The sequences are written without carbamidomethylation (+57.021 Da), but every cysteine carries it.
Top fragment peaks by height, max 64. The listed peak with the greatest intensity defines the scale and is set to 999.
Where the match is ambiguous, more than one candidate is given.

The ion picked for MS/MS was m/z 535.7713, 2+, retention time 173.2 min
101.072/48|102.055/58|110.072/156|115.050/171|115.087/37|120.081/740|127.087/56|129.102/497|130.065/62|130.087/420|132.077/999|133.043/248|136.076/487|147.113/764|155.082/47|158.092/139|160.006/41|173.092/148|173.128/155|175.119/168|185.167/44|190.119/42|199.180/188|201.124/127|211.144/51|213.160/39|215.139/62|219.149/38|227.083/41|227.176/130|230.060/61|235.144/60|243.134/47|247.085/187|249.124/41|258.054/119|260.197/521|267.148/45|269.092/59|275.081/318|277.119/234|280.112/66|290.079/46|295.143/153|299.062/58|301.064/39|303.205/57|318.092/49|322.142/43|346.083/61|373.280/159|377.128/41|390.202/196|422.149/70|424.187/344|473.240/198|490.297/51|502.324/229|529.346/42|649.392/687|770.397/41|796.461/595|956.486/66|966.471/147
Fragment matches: 147.113 = y1; 260.197 = y2; 373.280 = y3; 502.324 = y4; 649.392 = y5; 796.461 = y6; 956.486 = y7; 275.081 = b2; 422.149 = b3; 129.102 = y1-H2O; 130.087 = y1-NH3; 258.054 = b2-NH3; 247.085 = a2; 199.180 = int II-CO; 215.139 = int EI-CO; 227.176 = int II; 243.134 = int EI; 249.124 = int FE-CO; 267.148 = int FF-CO; 277.119 = int FE; 295.143 = int FF; 390.202 = int FEI; 424.187 = int FFE; 102.055 = immonium E; 120.081 = immonium F; 133.043 = immonium C(cam)
Matches:
- NCFFEIIK (firm)
PTMs: only the fixed ones; Error: +1.3 ppm; Organism: Homo sapiens; Measured neutral mass: 1069.528 Da

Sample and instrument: The origin of the sample is Homo sapiens. Sample details: material: cell line; strain: TOV112DR. Cleaved with trypsin. Acquired with HCD fragmentation.